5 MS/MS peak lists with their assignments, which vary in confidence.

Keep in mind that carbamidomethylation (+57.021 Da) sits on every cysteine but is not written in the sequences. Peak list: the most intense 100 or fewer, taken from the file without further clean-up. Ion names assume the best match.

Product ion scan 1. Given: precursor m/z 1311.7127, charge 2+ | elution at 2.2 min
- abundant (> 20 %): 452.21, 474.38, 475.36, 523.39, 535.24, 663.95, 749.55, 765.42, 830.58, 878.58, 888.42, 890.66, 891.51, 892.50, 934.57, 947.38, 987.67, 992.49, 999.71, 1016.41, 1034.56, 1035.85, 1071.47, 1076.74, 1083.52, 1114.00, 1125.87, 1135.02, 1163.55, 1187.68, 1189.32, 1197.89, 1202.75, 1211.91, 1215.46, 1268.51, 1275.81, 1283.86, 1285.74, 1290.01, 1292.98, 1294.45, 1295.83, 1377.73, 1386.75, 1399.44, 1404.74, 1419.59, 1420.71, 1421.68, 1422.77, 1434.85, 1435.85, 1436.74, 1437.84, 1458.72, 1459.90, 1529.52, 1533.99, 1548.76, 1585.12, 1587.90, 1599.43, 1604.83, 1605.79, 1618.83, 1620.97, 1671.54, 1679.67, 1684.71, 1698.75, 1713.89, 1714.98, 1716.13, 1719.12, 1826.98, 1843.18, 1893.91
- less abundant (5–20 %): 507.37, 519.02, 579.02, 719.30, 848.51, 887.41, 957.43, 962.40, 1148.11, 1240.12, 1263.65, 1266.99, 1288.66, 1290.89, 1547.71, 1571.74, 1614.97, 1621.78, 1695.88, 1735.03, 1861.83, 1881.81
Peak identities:
- y4, 474.38
- y8, 830.58
- y13, 1377.73
- y14 +G, 1434.85
- y15 +I, 1547.71
- y16 +A, 1618.83
- y20++, 1035.85
- b9, 891.51
- b19, 1893.91
- b6-H2O, 535.24
- b9 13C, 892.50
Call: LGAN[Deamidated]PVPLQLAIGAEEAFTGVVDLVK
Assignment confidence: possible
Next best: LGANPVPLQ[Deamidated]LAIGAEEAFTGVVDLVK - unlikely; LGANPVPLQLAIGAEEAFTGVVDLVK with an M+1 precursor - unlikely
Observed mass: 2621.411 Da

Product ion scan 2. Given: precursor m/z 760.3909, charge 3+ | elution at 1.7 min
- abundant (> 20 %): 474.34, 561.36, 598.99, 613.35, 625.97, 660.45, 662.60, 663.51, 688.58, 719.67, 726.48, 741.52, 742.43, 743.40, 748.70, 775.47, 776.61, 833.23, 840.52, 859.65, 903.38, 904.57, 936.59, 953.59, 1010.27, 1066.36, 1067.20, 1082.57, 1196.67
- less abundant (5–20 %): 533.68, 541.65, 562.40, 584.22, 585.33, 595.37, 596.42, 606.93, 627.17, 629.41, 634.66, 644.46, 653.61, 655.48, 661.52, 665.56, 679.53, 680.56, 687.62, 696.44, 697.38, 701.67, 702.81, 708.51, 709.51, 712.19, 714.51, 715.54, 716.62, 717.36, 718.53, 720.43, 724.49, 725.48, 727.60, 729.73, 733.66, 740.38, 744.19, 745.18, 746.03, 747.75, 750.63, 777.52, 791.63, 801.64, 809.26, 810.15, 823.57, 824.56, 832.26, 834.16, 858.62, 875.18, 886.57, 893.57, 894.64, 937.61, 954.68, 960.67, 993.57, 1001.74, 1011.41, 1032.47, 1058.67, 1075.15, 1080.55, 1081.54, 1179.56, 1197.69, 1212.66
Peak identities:
- y8, 1082.57
- y9 +N, 1196.67
- y17++, 1075.15
- b12++ or y11++, 719.67
- y6 or b7, 840.52
- y7 or b8, 953.59
- y9 13C, 1197.69
Call: QKELLDIIQNELSYYHDR with an M+2 precursor
Assignment confidence: possible
Next best: Q[Deamidated]KELLDIIQNELSYYHDR with an M+1 precursor - unlikely; QKELLDIIQN[Deamidated]ELSYYHDR with an M+1 precursor - unlikely
Observed mass: 2278.151 Da (M+2 peak)

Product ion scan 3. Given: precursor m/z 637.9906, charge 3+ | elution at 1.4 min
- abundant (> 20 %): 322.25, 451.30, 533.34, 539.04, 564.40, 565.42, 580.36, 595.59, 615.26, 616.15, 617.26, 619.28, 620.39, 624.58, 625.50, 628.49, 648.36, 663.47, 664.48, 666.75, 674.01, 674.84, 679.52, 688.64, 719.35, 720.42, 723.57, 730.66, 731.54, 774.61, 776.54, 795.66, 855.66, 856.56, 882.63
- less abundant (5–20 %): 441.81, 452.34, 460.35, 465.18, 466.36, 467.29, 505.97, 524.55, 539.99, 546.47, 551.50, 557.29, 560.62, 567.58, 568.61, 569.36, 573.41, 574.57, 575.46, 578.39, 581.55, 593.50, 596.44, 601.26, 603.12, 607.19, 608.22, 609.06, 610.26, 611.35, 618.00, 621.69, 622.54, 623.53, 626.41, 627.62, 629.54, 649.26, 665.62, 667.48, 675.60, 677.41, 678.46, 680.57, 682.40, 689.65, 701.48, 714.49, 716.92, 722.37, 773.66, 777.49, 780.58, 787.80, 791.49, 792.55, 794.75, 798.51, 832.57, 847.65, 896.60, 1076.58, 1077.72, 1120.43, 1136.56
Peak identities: none made
Call: unknown
Observed mass: 1910.950 Da

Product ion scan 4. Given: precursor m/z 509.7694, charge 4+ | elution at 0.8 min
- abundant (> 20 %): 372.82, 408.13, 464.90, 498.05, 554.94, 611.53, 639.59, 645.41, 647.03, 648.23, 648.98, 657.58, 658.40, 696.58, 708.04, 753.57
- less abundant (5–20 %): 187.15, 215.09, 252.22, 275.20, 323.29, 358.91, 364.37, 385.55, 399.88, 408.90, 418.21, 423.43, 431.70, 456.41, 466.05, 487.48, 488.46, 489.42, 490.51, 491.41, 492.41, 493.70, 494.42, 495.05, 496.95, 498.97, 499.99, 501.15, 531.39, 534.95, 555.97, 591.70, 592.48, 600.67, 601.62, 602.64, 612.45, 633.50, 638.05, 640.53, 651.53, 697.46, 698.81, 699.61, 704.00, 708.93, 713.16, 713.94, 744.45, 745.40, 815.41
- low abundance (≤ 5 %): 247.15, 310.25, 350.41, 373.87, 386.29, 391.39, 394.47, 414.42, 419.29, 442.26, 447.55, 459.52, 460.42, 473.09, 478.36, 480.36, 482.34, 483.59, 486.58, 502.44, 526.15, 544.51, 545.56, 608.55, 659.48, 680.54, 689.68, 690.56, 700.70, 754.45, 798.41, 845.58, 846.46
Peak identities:
- y4, 480.36
- y9++, 498.05
- y10++ +N, 554.94
- y11++ +L, 611.53
- y12++ +A, 647.03
- y13++ +V, 696.58
- y14++ +N, 753.57
- b3 +RNM[Oxidation], 418.21
- b4 +I, 531.39
- b5 +N, 645.41
- b5++, 323.29
- b6 +V, 744.45
- b6++, 372.82
- b7 +A, 815.41
- y11+++ or b7++, 408.13
- b8++ or y13+++, 464.90
- b3 13C, 419.29
- b6 13C, 745.40
Call: RNM[Oxidation]INVALNN[Deamidated]GTLQHPVK
Assignment confidence: probable
Next best: RNM[Oxidation]INVALN[Deamidated]NGTLQHPVK - unlikely; RNM[Oxidation]INVALNNGTLQ[Deamidated]HPVK - unlikely
Molecular formula: C86H146N28O27S; Mass error: -7.3 ppm; Explained intensity: 37%; Observed mass: 2035.048 Da

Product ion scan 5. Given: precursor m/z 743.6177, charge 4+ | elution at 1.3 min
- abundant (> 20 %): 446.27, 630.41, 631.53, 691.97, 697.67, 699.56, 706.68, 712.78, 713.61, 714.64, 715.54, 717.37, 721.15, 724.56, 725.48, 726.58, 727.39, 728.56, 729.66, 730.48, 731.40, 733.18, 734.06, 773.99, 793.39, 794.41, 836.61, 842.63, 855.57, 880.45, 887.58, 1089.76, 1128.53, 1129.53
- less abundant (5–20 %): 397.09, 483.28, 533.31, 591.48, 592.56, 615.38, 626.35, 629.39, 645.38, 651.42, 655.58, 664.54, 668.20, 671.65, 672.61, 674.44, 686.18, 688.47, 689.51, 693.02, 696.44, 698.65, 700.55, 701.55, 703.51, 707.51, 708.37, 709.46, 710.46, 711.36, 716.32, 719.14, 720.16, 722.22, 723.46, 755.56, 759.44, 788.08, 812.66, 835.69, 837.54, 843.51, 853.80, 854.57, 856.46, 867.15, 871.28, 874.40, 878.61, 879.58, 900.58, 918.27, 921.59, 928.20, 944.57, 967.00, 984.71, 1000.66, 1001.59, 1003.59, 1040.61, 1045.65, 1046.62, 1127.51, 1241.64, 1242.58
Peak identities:
- y5, 533.31
- y6 +Y, 696.44
- y7 +P, 793.39
- y8 +S, 880.45
- y14++, 725.48
- y15++ +P, 773.99
- y16++ +Y, 855.57
- b8, 730.48
- b13++, 631.53
- b14++ +Y, 712.78
- b19++, 967.00
- b22++ +SAS, 1089.76
- y4 or b5, 446.27
- y7 13C, 794.41
Call: GGAFIGLNPIHALYPANPESASPYSPSSR with an M+1 precursor
Assignment confidence: possible
Next best: GGAFIGLN[Deamidated]PIHALYPANPESASPYSPSSR - unlikely
Observed mass: 2970.442 Da (M+1 peak)

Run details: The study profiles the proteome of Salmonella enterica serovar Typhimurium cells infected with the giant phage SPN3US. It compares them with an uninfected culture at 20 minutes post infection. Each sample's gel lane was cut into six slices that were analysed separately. Enzyme: trypsin. What were the spectra measured on? LTQ Orbitrap Velos. Fragments were measured at unit resolution, so match them within 0.5 m/z.